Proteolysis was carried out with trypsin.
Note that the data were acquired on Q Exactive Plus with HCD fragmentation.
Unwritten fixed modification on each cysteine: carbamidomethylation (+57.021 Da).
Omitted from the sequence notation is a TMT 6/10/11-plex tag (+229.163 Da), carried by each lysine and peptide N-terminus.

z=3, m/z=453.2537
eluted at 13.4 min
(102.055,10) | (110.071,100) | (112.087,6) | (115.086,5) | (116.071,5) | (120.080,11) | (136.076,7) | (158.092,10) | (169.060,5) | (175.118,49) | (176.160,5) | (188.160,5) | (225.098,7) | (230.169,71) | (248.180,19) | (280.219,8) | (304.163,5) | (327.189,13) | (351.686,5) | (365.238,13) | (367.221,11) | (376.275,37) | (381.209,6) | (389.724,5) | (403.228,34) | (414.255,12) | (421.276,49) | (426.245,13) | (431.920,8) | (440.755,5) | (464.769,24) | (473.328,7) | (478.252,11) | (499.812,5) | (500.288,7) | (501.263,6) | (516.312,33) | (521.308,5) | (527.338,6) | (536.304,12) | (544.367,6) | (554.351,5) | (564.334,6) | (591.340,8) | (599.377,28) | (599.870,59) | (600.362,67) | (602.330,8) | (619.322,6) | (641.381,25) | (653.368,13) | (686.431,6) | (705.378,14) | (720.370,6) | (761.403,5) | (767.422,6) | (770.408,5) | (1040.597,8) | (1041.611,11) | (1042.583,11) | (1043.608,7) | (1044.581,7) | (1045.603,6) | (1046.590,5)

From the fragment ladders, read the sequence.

Converting the precursor at m/z 453.2537 (3+) to neutral mass gives 1356.739 Da.

The y series goes from the C-terminus, and its starting value is water plus a proton (19.018):
y1 175.118: +156.100 = R
y2 304.163: +129.045 = E
y3 403.228: +99.065 = V
y4 516.312: +113.084 = L/I
y5 653.368: +137.056 = H
y6 767.422: +114.054 = N
What is left from the last y ion to MH+: 590.32 = an unassigned stretch

b ions read from the N-terminal end; the starting point is a proton (1.007):
b2 478.252: +477.245 = tentatively M(+15.99) + T, after taking off the terminal +229.16, order unknown
b3 591.340: +113.088 = L/I
b4 705.378: +114.038 = N

The steps fix {477.245}LNHLVER, where a mass stands for residues that they leave open. I and L are not distinguished.

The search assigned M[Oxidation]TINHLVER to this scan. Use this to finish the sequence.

[TMT6plex]-M[Oxidation]T accounts for the 477.245 gap (calc. 477.246).
Peptide mass: 1356.739 Da (calculated).

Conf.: 0.99
Fragment ions: [(175.118, "y1+"), (304.163, "y2+"), (403.228, "y3+"), (516.312, "y4+"), (653.368, "y5+"), (327.189, "y5++"), (767.422, "y6+"), (440.755, "y7++"), (478.252, "b2+"), (591.340, "b3+"), (705.378, "b4+"), (158.092, "y1-NH3+"), (414.255, "b2-CH4SO+"), (527.338, "b3-CH4SO+"), (641.381, "b4-CH4SO+"), (431.920, "p-CH4SO+++"), (102.055, "imm. E"), (110.071, "imm. H"), (112.087, "imm. R-NH3"), (230.169, "tag ion")]